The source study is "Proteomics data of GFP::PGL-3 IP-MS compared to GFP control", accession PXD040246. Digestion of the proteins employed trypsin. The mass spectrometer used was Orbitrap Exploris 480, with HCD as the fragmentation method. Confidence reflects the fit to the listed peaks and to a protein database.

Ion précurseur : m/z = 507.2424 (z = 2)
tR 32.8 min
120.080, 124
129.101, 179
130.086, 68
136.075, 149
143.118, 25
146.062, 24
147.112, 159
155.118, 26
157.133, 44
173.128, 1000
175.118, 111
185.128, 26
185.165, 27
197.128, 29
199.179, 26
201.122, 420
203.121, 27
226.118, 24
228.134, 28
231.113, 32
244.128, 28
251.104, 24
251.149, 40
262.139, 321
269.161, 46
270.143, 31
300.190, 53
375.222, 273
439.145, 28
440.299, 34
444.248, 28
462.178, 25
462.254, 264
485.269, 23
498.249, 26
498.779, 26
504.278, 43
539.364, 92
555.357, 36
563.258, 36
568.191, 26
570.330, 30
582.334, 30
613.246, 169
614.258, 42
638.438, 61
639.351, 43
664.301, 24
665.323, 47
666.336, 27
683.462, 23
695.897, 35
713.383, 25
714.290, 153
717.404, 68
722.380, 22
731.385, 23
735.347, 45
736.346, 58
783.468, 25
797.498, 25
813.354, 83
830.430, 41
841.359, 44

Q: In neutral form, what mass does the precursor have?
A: 1012.470 Da, obtained as 2 × (m/z − 1.00728).

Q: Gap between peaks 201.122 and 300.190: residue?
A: A gap of 99.068 fits valine (V), residue mass 99.068.

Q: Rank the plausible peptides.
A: SLVTC[Trioxidation]SLDK
Confidence in the match: 90%

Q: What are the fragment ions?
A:
- y1-H2O, 129.101
- y1-NH3, 130.086
- y1, 147.112
- a2, 173.128
- b2, 201.122
- y2-H2O, 244.128
- y2, 262.139
- b3, 300.190
- y3, 375.222
- internal-VTC[Trioxidation]S, 439.145
- y4-H2O, 444.248
- y4, 462.254
- y5, 613.246
- y6, 714.290
- y7, 813.354

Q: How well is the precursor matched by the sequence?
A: The expected m/z is 507.2446, making the error -4.4 ppm.